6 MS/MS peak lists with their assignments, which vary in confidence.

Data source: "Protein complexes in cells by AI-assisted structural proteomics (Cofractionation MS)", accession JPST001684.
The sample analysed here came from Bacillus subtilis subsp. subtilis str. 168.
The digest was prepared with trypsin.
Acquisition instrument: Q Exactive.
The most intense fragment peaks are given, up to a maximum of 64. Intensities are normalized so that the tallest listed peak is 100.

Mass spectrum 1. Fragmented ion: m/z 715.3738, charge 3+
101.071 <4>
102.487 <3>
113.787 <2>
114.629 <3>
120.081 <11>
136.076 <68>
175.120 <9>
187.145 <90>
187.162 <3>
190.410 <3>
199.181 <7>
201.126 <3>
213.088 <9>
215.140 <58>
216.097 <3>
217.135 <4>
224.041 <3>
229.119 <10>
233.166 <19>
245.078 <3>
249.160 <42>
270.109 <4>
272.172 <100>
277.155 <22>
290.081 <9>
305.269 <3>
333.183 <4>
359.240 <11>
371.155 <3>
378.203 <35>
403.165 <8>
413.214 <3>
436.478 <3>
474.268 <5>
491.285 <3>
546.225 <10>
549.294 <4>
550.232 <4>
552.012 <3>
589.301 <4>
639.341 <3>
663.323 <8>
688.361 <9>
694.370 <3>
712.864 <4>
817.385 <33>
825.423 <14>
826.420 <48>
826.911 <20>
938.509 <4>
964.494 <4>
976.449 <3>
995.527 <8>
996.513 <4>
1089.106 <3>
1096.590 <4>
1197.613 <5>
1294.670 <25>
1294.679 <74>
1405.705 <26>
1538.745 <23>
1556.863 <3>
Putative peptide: no peptide assigned

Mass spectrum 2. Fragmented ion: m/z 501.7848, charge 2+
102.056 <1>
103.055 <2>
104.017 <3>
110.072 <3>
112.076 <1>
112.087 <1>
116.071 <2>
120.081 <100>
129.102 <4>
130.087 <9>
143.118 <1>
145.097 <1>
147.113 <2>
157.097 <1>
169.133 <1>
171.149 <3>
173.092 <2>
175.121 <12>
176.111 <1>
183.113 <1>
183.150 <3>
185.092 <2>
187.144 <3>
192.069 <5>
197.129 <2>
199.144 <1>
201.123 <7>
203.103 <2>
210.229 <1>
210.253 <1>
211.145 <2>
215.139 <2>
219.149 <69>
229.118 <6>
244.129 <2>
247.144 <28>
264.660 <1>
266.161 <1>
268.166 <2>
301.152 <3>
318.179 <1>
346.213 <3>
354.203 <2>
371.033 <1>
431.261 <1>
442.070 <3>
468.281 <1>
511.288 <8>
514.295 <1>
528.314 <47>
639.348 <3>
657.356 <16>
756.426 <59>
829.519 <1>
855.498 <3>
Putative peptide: unidentified

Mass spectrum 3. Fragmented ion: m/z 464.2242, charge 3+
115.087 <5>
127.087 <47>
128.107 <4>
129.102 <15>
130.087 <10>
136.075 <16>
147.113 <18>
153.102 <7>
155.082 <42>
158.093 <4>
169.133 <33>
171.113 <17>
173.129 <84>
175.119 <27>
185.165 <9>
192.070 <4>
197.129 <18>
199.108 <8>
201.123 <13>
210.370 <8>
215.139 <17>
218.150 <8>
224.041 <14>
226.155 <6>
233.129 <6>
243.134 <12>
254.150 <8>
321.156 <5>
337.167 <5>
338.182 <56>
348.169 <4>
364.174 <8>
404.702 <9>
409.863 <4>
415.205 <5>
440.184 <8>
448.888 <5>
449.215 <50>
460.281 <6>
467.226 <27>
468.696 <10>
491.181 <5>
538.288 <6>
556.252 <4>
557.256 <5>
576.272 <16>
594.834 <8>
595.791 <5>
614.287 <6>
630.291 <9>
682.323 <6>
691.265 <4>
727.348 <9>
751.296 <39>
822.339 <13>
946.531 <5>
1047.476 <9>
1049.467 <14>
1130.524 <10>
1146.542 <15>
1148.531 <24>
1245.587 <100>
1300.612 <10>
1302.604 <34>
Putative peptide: unknown

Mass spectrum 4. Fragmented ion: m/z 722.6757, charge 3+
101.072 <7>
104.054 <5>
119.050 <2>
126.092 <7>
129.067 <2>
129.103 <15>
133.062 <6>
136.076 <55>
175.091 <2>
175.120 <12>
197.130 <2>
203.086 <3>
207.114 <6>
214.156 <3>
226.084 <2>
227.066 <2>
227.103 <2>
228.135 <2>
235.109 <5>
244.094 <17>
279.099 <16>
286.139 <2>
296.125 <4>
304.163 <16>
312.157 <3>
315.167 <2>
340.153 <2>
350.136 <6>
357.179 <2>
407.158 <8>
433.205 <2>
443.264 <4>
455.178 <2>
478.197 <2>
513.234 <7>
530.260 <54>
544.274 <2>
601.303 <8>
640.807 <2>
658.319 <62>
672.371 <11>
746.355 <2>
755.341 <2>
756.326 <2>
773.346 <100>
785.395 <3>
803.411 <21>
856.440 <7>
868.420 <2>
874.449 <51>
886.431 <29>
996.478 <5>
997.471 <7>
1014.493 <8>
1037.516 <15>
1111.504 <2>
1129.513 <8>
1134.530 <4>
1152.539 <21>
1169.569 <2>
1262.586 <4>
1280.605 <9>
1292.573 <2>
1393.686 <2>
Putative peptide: unidentified

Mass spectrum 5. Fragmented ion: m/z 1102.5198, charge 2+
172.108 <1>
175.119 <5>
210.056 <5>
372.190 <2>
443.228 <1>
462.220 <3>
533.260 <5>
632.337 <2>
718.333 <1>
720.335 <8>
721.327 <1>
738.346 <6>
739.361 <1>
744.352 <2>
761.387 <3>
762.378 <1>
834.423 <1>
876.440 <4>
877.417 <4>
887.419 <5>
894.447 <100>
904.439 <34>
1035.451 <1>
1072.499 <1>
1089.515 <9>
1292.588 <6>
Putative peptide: no confident match

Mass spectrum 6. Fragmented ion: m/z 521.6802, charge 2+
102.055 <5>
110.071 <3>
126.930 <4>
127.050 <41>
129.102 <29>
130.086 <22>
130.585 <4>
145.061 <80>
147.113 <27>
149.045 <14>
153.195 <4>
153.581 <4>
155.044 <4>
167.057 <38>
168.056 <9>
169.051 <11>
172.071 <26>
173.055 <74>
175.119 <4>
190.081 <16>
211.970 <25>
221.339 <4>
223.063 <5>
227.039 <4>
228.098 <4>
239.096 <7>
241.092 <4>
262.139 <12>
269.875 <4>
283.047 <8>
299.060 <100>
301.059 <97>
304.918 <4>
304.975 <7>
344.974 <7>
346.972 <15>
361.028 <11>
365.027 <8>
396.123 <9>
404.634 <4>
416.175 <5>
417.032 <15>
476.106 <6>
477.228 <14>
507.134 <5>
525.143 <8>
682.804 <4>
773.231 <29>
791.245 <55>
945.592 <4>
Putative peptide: unknown